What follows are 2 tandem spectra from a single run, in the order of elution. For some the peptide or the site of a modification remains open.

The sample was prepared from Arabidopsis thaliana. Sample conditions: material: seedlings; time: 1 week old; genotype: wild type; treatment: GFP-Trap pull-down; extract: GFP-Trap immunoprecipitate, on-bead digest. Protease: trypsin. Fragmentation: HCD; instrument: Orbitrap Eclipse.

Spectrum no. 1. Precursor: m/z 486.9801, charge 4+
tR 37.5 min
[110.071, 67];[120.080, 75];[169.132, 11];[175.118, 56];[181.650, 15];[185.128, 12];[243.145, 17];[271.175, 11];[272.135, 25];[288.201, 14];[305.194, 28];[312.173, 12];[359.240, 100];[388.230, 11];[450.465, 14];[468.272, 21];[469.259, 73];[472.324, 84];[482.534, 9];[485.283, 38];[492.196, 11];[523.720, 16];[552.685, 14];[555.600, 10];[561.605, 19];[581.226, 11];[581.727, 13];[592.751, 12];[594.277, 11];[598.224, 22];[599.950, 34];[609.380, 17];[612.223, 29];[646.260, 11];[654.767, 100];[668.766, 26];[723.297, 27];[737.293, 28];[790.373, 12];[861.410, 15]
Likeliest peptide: FDAEQAHGANSGIHIALR plus a calcium ion in place of two protons (+37.947 Da), site not determined (low)
Fragment assignments:
[110.071, 67] "Imm-H";[120.080, 75] "Imm-F";[169.132, 11] "n/a";[175.118, 56] "y1";[181.650, 15] "n/a";[185.128, 12] "internal IA";[243.145, 17] "n/a";[271.175, 11] "y2-NH3";[272.135, 25] "n/a";[288.201, 14] "y2";[305.194, 28] "y5^2+";[312.173, 12] "n/a";[359.240, 100] "y3";[388.230, 11] "n/a";[450.465, 14] "n/a";[468.272, 21] "n/a";[469.259, 73] "n/a";[472.324, 84] "y4";[482.534, 9] "n/a";[485.283, 38] "n/a";[492.196, 11] "n/a";[523.720, 16] "n/a";[552.685, 14] "n/a";[555.600, 10] "n/a";[561.605, 19] "n/a";[581.226, 11] "n/a";[581.727, 13] "n/a";[592.751, 12] "n/a";[594.277, 11] "n/a";[598.224, 22] "n/a";[599.950, 34] "y17^3+";[609.380, 17] "y5";[612.223, 29] "b12^2+";[646.260, 11] "n/a";[654.767, 100] "n/a";[668.766, 26] "b13^2+";[723.297, 27] "n/a";[737.293, 28] "b14^2+";[790.373, 12] "n/a";[861.410, 15] "n/a"

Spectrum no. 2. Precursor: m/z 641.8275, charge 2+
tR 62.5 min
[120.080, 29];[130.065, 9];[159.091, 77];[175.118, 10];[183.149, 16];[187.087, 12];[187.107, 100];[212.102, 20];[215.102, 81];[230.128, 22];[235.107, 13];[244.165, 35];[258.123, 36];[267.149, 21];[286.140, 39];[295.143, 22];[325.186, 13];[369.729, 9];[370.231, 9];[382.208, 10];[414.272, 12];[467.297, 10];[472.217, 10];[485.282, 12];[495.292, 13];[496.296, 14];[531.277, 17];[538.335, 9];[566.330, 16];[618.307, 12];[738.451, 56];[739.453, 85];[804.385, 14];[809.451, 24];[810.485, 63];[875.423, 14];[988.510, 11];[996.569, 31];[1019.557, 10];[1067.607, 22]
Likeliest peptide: FFIAWSPDTAK (fairly high)
Fragment assignments:
[120.080, 29] "Imm-F";[130.065, 9] "n/a";[159.091, 77] "Imm-W";[175.118, 10] "n/a";[183.149, 16] "n/a";[187.087, 12] "n/a";[187.107, 100] "n/a";[212.102, 20] "n/a";[215.102, 81] "n/a";[230.128, 22] "n/a";[235.107, 13] "n/a";[244.165, 35] "n/a";[258.123, 36] "n/a";[267.149, 21] "a2";[286.140, 39] "n/a";[295.143, 22] "b2";[325.186, 13] "n/a";[369.729, 9] "n/a";[370.231, 9] "n/a";[382.208, 10] "n/a";[414.272, 12] "n/a";[467.297, 10] "n/a";[472.217, 10] "n/a";[485.282, 12] "n/a";[495.292, 13] "n/a";[496.296, 14] "n/a";[531.277, 17] "y5";[538.335, 9] "n/a";[566.330, 16] "n/a";[618.307, 12] "y6";[738.451, 56] "n/a";[739.453, 85] "n/a";[804.385, 14] "y7";[809.451, 24] "n/a";[810.485, 63] "n/a";[875.423, 14] "y8";[988.510, 11] "y9";[996.569, 31] "n/a";[1019.557, 10] "n/a";[1067.607, 22] "n/a"